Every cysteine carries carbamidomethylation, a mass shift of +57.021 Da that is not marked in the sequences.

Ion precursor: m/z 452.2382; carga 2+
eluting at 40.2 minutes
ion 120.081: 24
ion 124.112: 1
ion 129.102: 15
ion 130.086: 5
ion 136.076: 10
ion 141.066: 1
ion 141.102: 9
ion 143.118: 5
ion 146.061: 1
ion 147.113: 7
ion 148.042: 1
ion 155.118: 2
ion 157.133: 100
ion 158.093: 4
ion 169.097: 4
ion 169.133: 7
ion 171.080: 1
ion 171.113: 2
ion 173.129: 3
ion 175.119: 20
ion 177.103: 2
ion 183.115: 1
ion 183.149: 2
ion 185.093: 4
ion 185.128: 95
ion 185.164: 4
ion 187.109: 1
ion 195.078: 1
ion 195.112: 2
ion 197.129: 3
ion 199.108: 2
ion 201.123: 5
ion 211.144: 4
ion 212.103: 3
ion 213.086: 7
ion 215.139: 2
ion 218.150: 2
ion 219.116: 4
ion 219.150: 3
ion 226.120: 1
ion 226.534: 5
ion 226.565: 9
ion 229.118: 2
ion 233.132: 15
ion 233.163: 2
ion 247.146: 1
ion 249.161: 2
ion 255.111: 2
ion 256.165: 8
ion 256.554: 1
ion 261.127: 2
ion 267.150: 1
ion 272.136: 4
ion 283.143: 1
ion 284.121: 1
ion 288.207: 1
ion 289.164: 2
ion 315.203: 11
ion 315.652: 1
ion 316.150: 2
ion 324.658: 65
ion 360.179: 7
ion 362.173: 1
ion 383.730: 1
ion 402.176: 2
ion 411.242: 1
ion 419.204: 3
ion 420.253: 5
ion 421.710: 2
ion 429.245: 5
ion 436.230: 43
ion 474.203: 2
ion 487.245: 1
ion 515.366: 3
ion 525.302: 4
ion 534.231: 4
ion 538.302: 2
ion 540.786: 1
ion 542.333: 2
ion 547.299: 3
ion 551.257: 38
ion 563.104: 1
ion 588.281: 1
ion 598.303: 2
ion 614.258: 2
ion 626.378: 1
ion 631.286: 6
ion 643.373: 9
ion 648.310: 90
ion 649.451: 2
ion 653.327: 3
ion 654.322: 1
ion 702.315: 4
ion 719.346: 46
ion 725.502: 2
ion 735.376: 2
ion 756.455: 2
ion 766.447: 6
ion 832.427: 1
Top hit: ALAPDFNR (very high, 99%)
Mods: none | Monoisotopic mass: 902.4610 Da | Intensity explained: 72% | Specificity: one end was not made by the enzyme
Peaks accounted for: imm. F (120.081) | int. AP-CO (141.102) | a2+ (157.133) | y1-NH3+ (158.093) | int. AP (169.097) | y1+ (175.119) | int. PD-CO (185.093) | b2+ (185.128) | int. PD (213.086) | b3+ (256.165) | y2-NH3+ (272.136) | y2+ (289.164) | y5-H2O++ (315.652) | y5++ (324.658) | y6++ (360.179) | y3-NH3+ (419.204) | y3+ (436.230) | y4-NH3+ (534.231) | y4+ (551.257) | y5-NH3+ (631.286) | y5+ (648.310) | y6-NH3+ (702.315) | y6+ (719.346) | y7+ (832.427)

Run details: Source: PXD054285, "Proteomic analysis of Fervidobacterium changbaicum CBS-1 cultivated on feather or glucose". Species of origin: Fervidobacterium changbaicum. Sample conditions: strain: CBS-1; genome: CP026721. The proteins had been digested by trypsin. Data acquired on Orbitrap Exploris 480.